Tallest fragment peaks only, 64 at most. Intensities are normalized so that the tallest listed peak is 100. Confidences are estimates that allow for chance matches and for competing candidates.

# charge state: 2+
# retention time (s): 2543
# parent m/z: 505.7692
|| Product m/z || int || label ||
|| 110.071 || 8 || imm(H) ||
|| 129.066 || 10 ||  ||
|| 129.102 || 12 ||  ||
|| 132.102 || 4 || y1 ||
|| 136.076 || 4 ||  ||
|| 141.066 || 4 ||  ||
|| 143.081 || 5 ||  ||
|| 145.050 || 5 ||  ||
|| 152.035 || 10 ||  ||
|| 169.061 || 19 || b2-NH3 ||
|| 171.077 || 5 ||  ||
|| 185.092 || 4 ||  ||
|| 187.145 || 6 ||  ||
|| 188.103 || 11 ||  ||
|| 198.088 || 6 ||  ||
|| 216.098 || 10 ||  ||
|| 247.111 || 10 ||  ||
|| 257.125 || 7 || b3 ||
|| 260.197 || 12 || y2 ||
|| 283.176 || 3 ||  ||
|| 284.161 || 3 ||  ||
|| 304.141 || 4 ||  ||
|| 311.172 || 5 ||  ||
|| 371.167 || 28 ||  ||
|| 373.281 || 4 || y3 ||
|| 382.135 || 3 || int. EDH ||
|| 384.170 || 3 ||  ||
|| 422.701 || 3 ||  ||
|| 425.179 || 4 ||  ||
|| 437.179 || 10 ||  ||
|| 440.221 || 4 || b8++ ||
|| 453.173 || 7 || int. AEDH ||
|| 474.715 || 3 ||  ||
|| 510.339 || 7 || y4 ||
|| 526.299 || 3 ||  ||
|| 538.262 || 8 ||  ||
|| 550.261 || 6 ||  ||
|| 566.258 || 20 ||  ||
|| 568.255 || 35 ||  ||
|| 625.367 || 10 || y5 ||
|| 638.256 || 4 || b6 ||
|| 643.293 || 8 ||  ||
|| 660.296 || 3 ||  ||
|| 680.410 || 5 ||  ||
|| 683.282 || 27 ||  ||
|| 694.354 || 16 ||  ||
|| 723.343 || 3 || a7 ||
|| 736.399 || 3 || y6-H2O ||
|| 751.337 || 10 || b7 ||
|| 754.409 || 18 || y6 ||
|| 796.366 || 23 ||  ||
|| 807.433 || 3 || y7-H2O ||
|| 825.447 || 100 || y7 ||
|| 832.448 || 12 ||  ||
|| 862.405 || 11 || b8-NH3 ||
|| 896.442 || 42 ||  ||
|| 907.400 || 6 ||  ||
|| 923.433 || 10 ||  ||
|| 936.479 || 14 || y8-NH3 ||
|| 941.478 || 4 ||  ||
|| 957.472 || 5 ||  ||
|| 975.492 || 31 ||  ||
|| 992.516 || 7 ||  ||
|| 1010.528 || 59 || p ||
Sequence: GQAEDHLKL
Confidence: 99%
Modified residues: none
Calculated monoisotopic mass: 1009.5193 Da
Cleavages seen: 7 of 8
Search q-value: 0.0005
From protein: MAP7 domain-containing protein 3 (MAP7D3, Q8IWC1)
Location: 644-652
Species: Homo sapiens
Precursor neutral mass: 1009.524 Da
Probably mixed in: NTIDPSHPM [z=2] - b2 216.098, y2 247.111, y3 384.170, y5 568.255, y6 683.282, y7 796.366

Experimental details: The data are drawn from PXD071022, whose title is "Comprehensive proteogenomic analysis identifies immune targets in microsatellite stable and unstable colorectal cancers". The origin of the sample is Homo sapiens. The peptides went into the measurement without being digested by a protease. MS instrument: Orbitrap Ascend.